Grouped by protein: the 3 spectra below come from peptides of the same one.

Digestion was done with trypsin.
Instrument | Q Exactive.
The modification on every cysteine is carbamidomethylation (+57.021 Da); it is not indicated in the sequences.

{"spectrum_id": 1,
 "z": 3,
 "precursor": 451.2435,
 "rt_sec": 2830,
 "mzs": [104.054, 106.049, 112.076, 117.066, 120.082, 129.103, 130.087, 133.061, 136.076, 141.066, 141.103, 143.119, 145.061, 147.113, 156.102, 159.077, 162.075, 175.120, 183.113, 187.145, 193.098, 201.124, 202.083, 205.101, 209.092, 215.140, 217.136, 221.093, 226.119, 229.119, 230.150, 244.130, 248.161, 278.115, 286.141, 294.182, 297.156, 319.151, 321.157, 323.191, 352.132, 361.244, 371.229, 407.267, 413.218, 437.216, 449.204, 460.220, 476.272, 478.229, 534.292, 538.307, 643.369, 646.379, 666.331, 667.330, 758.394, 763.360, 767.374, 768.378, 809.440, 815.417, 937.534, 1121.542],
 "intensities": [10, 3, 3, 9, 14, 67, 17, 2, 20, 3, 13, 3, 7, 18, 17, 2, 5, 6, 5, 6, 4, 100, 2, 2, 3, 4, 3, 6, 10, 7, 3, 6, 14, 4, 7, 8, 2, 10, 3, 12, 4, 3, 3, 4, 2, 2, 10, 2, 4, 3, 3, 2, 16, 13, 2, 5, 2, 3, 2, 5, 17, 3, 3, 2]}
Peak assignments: y1 at 147.113 | y2 at 248.161 | y3 at 361.244 | y4 at 476.272 | y6 at 646.379 | y7 at 809.440 | y8 at 937.534 | b2 at 229.119 | b7 at 763.360 | y1-H2O at 129.103 | y1-NH3 at 130.087 | y2-H2O at 230.150 | a2 at 201.124 | IT-CO internal at 187.145 | YG-CO internal at 193.098 | IT internal at 215.140 | YG internal at 221.093 | DK internal at 244.130 | GLD internal at 286.141 | YGLD internal at 449.204 | ADKY internal at 478.229 | imm Y at 136.076
Plausible peptides:
#1 DIADKYGLDITK - confident
Likely co-fragmented peptide: SGGYMLFK, charge 2, m/z 451.73; its peaks: b2 at 145.061 | b3 at 202.083 | y2 at 294.182 | y3 at 407.267 | y4 at 538.307 | y6 at 758.394 | y7 at 815.417

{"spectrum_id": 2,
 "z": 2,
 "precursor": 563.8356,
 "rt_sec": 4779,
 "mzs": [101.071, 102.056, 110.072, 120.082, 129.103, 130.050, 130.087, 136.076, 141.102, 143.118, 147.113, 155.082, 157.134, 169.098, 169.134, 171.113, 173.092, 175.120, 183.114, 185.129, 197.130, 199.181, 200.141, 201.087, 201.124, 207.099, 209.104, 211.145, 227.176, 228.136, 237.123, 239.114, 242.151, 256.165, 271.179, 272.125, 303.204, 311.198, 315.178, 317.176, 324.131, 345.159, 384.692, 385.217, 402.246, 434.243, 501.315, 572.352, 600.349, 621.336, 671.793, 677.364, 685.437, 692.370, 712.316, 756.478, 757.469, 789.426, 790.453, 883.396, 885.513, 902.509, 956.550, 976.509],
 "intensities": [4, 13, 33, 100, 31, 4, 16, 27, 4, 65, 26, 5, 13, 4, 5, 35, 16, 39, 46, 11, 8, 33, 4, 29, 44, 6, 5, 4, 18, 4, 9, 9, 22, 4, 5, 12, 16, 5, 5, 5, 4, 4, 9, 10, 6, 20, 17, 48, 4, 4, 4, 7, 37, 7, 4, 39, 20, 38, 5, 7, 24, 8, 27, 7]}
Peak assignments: y1 at 175.120 | y3 at 402.246 | y4 at 501.315 | y5 at 572.352 | y6 at 685.437 | y7 at 756.478 | y8 at 885.513 | y9 at 956.550 | b2 at 171.113 | b3 at 242.151 | y2-NH3 at 271.179 | y3-NH3 at 385.217 | a2 at 143.118 | AIA internal at 256.165 | AEA internal at 272.125 | imm E at 102.056
Plausible peptides:
#1 GIAEAIAVNLR - confident

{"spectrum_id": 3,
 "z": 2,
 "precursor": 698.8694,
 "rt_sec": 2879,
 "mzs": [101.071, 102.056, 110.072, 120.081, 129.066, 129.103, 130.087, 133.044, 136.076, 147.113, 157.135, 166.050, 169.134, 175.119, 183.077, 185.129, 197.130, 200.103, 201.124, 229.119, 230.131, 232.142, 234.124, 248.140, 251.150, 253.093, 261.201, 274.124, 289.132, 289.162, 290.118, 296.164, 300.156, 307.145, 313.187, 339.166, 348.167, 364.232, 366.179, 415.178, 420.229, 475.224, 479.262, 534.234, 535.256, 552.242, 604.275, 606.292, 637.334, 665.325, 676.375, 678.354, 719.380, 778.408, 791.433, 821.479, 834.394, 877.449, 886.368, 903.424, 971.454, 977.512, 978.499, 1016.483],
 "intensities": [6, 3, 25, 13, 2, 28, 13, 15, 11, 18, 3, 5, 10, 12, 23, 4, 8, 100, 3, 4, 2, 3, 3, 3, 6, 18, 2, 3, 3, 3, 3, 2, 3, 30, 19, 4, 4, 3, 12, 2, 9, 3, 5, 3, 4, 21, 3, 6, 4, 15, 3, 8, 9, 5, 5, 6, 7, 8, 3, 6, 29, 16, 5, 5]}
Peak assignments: y1 at 147.113 | y2 at 307.145 | y3 at 420.229 | y4 at 535.256 | y5 at 606.292 | y6 at 719.380 | y7 at 834.394 | y8 at 971.454 | b2 at 200.103 | b3 at 313.187 | b6 at 678.354 | b7 at 791.433 | b9 at 977.512 | y1-H2O at 129.103 | y1-NH3 at 130.087 | y2-H2O at 289.132 | y2-NH3 at 290.118 | b2-NH3 at 183.077 | b3-NH3 at 296.164 | LA-CO internal at 157.135 | LA internal at 185.129 | DL-CO internal at 201.124 | DL internal at 229.119 | LH internal at 251.150 | HD internal at 253.093 | LC internal at 274.124 | DLA internal at 300.156 | ILH internal at 364.232 | LHD internal at 366.179 | ILHD internal at 479.262 | imm Q at 101.071 | imm H at 110.072 | imm C(cam) at 133.044
Plausible peptides:
#1 AQILHDLADLCK - confident

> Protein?
Acetyl-coenzyme A carboxylase carboxyl transferase subunit alpha (accA, A0AA87TFQ8, Treponema medium).

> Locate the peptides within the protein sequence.
DIADKYGLDITK (20-31), GIAEAIAVNLR (165-175), AQILHDLADLCK (277-288).

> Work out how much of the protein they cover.
The protein has 310 residues and they cover 35 of them (11%).